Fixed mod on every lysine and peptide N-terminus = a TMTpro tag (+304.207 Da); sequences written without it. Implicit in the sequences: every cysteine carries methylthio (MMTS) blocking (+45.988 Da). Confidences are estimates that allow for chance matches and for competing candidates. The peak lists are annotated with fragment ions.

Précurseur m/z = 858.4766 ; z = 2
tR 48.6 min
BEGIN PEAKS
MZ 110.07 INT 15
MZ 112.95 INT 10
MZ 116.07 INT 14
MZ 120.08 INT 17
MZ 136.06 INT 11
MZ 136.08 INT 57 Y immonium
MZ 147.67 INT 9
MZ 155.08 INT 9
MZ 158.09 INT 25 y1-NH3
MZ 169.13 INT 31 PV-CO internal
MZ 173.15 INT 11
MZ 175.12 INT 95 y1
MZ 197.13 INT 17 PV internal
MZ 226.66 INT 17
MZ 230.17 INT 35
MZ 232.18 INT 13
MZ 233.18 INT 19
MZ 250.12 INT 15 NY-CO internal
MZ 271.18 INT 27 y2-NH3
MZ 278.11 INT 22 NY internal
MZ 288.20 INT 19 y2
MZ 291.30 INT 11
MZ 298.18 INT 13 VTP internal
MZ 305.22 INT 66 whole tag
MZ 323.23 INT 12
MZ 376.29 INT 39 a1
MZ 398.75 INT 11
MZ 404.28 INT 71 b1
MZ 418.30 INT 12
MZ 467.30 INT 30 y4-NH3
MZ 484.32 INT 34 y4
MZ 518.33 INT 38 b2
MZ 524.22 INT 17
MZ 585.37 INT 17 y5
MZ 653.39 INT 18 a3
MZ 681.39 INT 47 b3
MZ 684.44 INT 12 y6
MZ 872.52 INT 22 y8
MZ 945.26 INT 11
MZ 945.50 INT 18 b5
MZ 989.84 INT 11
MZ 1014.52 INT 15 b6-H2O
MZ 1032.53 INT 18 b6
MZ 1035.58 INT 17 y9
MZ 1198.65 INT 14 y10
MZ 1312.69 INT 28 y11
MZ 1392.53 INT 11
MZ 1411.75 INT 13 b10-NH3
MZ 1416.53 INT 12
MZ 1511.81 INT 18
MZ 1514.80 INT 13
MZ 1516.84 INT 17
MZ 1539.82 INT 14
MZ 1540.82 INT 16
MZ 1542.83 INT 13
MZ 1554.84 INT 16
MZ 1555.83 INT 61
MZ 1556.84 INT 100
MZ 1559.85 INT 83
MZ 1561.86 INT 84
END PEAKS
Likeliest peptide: VNYYTSVTPVLR
Reliability: secure, 99%
Formula: C73[13C]7H127N17[15N]2O22
Explained intensity: 54%
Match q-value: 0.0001
From protein: Polypyrimidine tract-binding protein 1 (PTBP1, P26599)
Residues: 111-122
Precursor neutral mass: 1714.939 Da

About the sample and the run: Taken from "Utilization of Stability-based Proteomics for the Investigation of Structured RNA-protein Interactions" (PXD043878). The sample under study is from Homo sapiens. Recorded for this sample: strain: LNCaP; material: nuclear lysate. Protein cleavage by trypsin. Instrument: Orbitrap Exploris 480, HCD.